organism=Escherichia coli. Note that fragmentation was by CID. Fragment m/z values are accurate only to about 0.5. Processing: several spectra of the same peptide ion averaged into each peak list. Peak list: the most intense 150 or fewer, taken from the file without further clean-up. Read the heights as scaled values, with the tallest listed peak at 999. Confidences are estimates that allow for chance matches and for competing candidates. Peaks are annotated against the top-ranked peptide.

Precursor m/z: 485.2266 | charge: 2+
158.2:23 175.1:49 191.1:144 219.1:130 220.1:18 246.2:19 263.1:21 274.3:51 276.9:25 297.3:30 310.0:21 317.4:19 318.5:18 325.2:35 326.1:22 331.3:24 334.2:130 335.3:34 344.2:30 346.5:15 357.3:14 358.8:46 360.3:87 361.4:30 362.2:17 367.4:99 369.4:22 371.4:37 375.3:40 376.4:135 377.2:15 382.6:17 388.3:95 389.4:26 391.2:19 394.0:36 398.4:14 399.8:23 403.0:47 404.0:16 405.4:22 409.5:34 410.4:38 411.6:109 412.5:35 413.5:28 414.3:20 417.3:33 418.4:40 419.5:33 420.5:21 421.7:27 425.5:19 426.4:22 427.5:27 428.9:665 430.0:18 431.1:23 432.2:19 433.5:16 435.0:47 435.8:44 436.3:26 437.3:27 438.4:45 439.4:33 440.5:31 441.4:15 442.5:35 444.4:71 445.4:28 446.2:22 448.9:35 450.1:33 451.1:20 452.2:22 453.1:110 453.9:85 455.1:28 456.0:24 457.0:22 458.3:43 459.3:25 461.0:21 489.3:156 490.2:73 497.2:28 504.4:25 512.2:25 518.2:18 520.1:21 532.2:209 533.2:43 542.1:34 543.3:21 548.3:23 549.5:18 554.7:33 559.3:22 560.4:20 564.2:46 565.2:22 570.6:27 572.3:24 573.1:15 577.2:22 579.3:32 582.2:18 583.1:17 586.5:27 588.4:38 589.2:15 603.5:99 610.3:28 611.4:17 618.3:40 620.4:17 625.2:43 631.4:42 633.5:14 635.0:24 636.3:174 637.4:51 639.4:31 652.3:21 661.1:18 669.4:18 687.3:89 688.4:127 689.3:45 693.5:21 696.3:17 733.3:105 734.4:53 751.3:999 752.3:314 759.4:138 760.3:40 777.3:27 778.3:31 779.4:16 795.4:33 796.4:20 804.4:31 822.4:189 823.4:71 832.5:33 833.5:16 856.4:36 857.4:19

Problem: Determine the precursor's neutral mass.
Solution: That works out to 968.439 Da: (m/z − 1.00728) × 2.

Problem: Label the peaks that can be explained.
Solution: {"175.1": "y1 +R", "274.3": "y2 +V", "388.3": "y3 +N", "489.3": "y4 +T", "636.3": "y5 +M(ox)", "751.3": "y6 +D", "376.4": "y6(2+)", "822.4": "y7 +A", "219.1": "b2 +FA", "334.2": "b3 +D", "795.4": "b7", "618.3": "y5-H2O", "733.3": "y6-H2O", "367.4": "y6-H2O(2+)", "804.4": "y7-H2O", "564.2": "b5-H2O", "777.3": "b7-H2O", "778.3": "b7-NH3", "191.1": "a2", "389.4": "y3 13C", "565.2": "b5-H2O 13C", "637.4": "y5 13C", "752.3": "y6 13C", "779.4": "b7-NH3 13C", "796.4": "b7 13C", "823.4": "y7 13C"}

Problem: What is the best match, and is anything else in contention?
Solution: FADM(ox)TNVR, near certain